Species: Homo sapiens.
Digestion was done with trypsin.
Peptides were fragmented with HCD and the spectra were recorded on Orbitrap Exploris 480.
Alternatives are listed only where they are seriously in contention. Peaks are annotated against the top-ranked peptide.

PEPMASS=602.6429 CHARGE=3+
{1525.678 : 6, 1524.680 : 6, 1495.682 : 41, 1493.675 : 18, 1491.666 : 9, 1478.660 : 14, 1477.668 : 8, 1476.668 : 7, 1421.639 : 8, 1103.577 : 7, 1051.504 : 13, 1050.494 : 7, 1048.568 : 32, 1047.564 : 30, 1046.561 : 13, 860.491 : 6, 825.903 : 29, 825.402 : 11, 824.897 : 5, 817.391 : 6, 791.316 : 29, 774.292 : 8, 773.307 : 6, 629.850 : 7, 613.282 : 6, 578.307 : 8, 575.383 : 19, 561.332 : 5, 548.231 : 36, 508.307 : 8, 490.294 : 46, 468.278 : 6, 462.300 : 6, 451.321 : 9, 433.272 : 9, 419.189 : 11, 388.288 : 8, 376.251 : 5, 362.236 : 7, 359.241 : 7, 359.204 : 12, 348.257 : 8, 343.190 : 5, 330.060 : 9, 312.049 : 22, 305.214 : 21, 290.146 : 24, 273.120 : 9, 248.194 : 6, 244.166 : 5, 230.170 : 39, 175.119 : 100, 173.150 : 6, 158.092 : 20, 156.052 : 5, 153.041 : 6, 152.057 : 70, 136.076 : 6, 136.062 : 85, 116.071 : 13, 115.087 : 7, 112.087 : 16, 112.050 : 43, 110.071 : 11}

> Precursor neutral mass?
That works out to 1804.907 Da: (m/z − 1.00728) × 3.

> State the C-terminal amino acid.
R (arginine).

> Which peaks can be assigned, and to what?
175.12 is y1 +R | 290.15 is y2 +D | 419.19 is y3 +E | 548.23 is y4 +E | 791.32 is y6 +QD | 468.28 is b1 +[+304.2071]-Y | 508.31 is b3++ +K[+304.2071]D | 629.85 is b5++ +QD | 158.09 is y1-NH3 | 273.12 is y2-NH3 | 773.31 is y6-H2O | 774.29 is y6-NH3 | 112.09 is imm(R-NH3) | 136.08 is imm(Y) | 305.21 is cleaved tag

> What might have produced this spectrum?
[+304.2071]-YK[+304.2071]DQDEEDR
Confidence in the match: very strong
Other contenders: -

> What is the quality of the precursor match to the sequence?
m/z (calc) = 602.6436; error = -1.1 ppm.

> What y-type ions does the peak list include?
y1, y2, y3, y4 and y6.

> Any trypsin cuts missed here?
Yes: after K2 (1 in all).